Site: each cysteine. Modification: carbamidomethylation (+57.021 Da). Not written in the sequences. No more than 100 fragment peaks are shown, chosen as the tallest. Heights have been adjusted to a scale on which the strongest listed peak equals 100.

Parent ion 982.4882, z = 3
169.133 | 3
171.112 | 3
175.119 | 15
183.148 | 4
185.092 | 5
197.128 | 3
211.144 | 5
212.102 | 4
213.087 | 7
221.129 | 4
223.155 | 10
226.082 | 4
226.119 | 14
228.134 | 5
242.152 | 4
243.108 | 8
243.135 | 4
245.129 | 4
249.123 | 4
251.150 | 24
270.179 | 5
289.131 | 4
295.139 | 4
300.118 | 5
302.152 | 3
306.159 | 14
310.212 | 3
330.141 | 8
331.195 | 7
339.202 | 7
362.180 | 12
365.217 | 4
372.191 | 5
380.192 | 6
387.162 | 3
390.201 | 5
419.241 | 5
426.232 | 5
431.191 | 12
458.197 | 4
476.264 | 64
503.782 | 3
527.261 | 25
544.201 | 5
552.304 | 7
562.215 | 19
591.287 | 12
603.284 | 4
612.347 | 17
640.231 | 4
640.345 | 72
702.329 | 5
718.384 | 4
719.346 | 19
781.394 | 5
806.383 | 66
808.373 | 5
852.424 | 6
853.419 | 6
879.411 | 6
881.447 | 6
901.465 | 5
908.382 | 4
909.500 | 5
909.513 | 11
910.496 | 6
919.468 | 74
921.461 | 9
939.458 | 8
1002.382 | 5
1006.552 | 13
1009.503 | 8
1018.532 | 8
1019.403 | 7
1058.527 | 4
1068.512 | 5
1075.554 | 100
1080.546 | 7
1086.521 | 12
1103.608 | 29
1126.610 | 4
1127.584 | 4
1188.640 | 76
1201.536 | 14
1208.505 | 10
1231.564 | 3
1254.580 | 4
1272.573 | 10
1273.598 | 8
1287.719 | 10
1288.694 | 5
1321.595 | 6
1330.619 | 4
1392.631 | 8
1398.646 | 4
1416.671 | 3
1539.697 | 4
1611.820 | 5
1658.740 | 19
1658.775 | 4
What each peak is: 175.119 y_1 +R, 306.159 y_2 +M, 419.241 y_3 +I, 476.264 y_4 +G, 591.287 y_5 +D, 719.346 y_6 +Q, 806.383 y_7 +S, 919.468 y_8 +L, 1018.532 y_9 +V, 1075.554 y_10 +G, 1188.640 y_11 +L, 1287.719 y_12 +V, 251.150 b_2 +HL, 380.192 b_3 +E, 527.261 b_4 +F, 640.345 b_5 +L, 852.424 b_7 +PD, 939.458 b_8 +S, 1086.521 b_9 +F, 1201.536 b_10 +D, 1272.573 b_11 +A, 1658.740 b_15, 879.411 b_16 2+ +V, 289.131 y_2-NH3, 702.329 y_6-NH3, 901.465 y_8-H2O, 1058.527 y_10-NH3, 362.180 b_3-H2O, 1068.512 b_9-H2O, 1254.580 b_11-H2O, 1398.646 b_13-H2O, 223.155 a_2, 612.347 a_5, 171.112 internal LG, 183.148 internal LP-CO, 185.092 internal PD-CO, 211.144 internal LP, 213.087 internal PD, 228.134 internal QV, 243.108 internal NQ, 243.135 internal LE, 245.129 internal IM, 270.179 internal VLG, 300.118 internal PDS, 302.152 internal GIM, 330.141 internal SNQ, 372.191 internal LEF-H2O, 387.162 internal GSNQ, 390.201 internal LEF, 562.215 internal PDSFD
First choice: HLEFLPDSFDAGSNQVLGVLSQDGIMR - very strong
PTMs: none; Chemical formula: C129H201N35O42S; Mass error: +1.3 ppm; Cleavages seen: 21 of 26; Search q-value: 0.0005

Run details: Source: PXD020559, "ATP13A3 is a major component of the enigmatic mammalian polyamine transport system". Organism: Cricetulus griseus. The sample: strain: CHO cells; material: cells; extract: membrane fraction. Digestion: trypsin. The instrument in this experiment was Q Exactive HF. The peak lists were processed by MaxQuant, which moves fragments of known charge to their 1+ m/z.